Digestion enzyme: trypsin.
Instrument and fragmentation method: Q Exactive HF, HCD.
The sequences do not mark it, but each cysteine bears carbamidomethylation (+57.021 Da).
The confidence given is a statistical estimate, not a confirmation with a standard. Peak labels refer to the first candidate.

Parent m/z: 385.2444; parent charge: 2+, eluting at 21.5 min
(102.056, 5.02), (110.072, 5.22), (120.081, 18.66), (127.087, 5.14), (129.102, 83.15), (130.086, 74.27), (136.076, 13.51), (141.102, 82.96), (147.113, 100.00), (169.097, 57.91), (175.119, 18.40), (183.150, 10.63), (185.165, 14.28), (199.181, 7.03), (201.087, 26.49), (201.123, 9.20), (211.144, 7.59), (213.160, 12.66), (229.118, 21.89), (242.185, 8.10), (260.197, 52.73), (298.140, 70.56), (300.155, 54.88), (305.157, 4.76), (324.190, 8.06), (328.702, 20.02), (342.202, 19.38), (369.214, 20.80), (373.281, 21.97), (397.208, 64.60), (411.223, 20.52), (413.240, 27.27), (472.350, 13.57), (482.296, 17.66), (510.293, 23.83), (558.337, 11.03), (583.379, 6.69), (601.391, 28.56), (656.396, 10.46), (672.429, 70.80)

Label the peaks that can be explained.
147.113: y1 +K, 260.197: y2 +L, 373.281: y3 +L, 472.350: y4 +V, 601.391: y5 +E, 672.429: y6 +A, 169.097: b2 +PA, 298.140: b3 +E, 397.208: b4 +V, 510.293: b5 +L, 129.102: y1-H2O, 130.086: y1-NH3, 242.185: y2-H2O, 583.379: y5-H2O, 141.102: a2, 369.214: a4, 482.296: a5, 185.165: internal-VL-CO, 201.087: internal-AE, 201.123: internal-EV-CO, 213.160: internal-VL, 229.118: internal-EV, 300.155: internal-AEV, 324.190: internal-EVL-H2O, 342.202: internal-EVL, 413.240: internal-AEVL, 102.056: immonium E

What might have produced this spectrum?
PAEVLLK (99%)

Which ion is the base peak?
The peak at m/z 147.113 comes from y1, that is, the last residue (K), charge 1+.

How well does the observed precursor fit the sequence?
theoretical_mz=385.2445; error=-0.4 ppm.

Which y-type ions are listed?
y1, y2, y3, y4, y5 and y6.

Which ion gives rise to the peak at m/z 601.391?
The ion observed at m/z 601.391 is y5. It represents the last 5 residues (EVLLK), charge 1+.